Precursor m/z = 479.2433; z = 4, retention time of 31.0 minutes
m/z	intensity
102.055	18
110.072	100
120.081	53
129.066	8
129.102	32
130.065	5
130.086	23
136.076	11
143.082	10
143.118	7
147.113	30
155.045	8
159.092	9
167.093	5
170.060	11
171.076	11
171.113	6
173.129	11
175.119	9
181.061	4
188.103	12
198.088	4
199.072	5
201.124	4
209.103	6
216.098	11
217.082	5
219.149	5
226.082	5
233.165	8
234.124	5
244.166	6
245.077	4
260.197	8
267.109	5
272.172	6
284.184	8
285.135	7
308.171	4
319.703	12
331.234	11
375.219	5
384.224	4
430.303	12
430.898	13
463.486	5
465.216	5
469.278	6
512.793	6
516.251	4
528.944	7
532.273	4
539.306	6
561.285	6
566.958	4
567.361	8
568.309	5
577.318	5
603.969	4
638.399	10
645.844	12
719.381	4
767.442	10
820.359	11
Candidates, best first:
#1 NTNFFHESGLEAHVALK [99%]
PTMs: none; Bonds covered: 14 of 16; Organism: Homo sapiens; Precursor neutral mass: 1912.944 Da; Residues the ladder does not order: N1-T2, G9-L10
Explained peaks:
147.113	y1
260.197	y2
331.234	y3
430.303	y4
567.361	y5
284.184	y5²⁺
638.399	y6
319.703	y6²⁺
767.442	y7
384.224	y7²⁺
469.278	y9²⁺
512.793	y10²⁺
577.318	y11²⁺
645.844	y12²⁺
430.898	y12³⁺
719.381	y13²⁺
528.944	y14³⁺
566.958	y15³⁺
216.098	b2
129.102	y1-H2O
130.086	y1-NH3
375.219	y7-H2O²⁺
568.309	y11-H2O²⁺
198.088	b2-H2O
199.072	b2-NH3
188.103	a2
143.118	GL-CO internal
171.113	GL internal
209.103	AH internal
217.082	ES internal
267.109	HE internal
285.135	FH internal
308.171	AHV internal
102.055	E immonium
110.072	H immonium
120.081	F immonium

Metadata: Sample origin: Homo sapiens. Sample conditions: material: blood plasma. The fragments were produced by HCD.